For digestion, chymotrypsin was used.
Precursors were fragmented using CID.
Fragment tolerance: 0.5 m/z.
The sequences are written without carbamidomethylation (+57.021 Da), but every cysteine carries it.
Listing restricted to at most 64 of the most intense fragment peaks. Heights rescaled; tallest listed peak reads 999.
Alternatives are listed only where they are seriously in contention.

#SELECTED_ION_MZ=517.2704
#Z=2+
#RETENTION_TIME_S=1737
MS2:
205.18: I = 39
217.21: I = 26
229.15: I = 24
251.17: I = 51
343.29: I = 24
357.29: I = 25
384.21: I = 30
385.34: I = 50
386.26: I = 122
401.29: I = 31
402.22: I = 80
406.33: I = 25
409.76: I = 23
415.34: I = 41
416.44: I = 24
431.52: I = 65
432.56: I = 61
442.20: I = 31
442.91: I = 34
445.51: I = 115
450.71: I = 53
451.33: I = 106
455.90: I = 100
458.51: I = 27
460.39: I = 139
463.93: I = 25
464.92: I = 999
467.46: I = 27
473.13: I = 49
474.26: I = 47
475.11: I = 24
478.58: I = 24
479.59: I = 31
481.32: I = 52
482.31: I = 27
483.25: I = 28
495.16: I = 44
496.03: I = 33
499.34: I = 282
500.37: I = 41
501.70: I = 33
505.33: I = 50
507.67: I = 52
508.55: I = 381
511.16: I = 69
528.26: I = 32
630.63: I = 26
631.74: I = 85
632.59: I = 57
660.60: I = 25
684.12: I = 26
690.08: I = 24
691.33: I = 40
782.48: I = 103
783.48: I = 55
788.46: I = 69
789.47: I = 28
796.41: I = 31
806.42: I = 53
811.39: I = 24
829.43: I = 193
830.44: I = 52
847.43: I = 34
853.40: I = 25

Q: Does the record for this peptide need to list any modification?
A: No modifications to list.

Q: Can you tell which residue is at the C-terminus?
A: Serine (S)

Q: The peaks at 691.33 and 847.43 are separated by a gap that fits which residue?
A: A gap of 156.10 fits arginine (R), residue mass 156.10.

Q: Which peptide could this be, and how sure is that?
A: SVRYPPEVS
P(correct): 0.99
Other candidates: none

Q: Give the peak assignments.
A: 205.18 y2, 528.26 y5, 691.33 y6, 847.43 y7, 343.29 b3, 829.43 b7, 811.39 b7-H2O, 455.90 b8-H2O++, 464.92 b8++ or y8-H2O++, 508.55 precursor-H2O++

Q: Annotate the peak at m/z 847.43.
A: The identity of the m/z 847.43 peak is y7: the last 7 residues (RYPPEVS), charge 1+.

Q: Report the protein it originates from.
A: Nectin-2 (NECTIN2, Q92692), residues 256 to 264.

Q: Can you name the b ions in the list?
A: b3 and b7.

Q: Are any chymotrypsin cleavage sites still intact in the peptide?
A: None present.